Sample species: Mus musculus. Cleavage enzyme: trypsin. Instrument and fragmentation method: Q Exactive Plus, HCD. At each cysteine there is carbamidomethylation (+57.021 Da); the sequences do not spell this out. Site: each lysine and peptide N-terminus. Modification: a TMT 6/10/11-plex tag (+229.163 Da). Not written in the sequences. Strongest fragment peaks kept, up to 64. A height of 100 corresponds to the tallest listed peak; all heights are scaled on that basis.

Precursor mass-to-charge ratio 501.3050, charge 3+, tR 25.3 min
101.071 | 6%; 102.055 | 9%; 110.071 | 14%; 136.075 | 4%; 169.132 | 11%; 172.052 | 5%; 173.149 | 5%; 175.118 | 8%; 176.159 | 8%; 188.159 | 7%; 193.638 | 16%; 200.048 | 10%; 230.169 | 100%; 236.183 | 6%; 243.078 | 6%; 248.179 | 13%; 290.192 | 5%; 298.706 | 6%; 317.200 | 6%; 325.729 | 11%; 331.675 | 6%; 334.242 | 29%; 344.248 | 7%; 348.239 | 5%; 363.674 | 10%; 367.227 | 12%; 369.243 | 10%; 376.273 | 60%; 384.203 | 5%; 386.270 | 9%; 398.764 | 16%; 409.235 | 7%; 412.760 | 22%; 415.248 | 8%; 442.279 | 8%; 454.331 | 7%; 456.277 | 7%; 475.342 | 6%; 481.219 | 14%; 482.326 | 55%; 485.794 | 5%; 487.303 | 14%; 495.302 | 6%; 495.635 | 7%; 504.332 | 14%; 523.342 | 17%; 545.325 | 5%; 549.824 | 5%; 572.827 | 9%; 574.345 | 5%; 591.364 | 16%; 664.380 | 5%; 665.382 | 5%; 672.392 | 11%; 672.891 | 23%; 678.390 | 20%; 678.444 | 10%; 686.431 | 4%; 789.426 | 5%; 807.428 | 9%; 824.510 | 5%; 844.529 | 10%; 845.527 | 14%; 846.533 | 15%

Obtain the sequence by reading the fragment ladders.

The precursor is at m/z 501.3050, its charge is 3+, and its neutral mass is 1500.893 Da.

y series, read from the C-terminus, starting from water plus a proton (19.018):
y1 376.273: +357.255 = K(+229.16)
y2 504.332: +128.059 = Q
y3 591.364: +87.032 = S
y4 678.390: +87.026 = S
y5 807.428: +129.038 = E
Mass difference, last y ion to MH+: 694.47 = residues left unassigned

b series, read from the N-terminus, beginning at a proton (1.007):
b1 386.270: +385.263 = R with the terminal +229.16
b? 824.510: +438.240 = residues left unassigned

The complement of y 807.428 lies 309.21 from b 386.270: residues left unassigned

Sequence with mass gaps: R<gap 309.21>ESSQK.

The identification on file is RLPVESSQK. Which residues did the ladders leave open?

309.21 = LPV (calculated 309.205)
Peptide mass: 1500.903 Da (calculated).

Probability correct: 99%
Annotated peaks: 101.071 (imm Q) | 102.055 (imm E) | 193.638 (b1^2) | 230.169 (cleaved tag) | 290.192 (b3-NH3^2) | 298.706 (b3^2) | 348.239 (b4^2) | 376.273 (y1) | 386.270 (b1) | 412.760 (b5^2) | 456.277 (b6^2) | 482.326 (b2-NH3) | 487.303 (y2-NH3) | 495.302 (parent-H2O^3) | 495.635 (parent-NH3^3) | 504.332 (y2) | 549.824 (y8-H2O^2) | 591.364 (y3) | 678.390 (y4) | 678.444 (b4-NH3) | 789.426 (y5-H2O) | 807.428 (y5) | 824.510 (b5)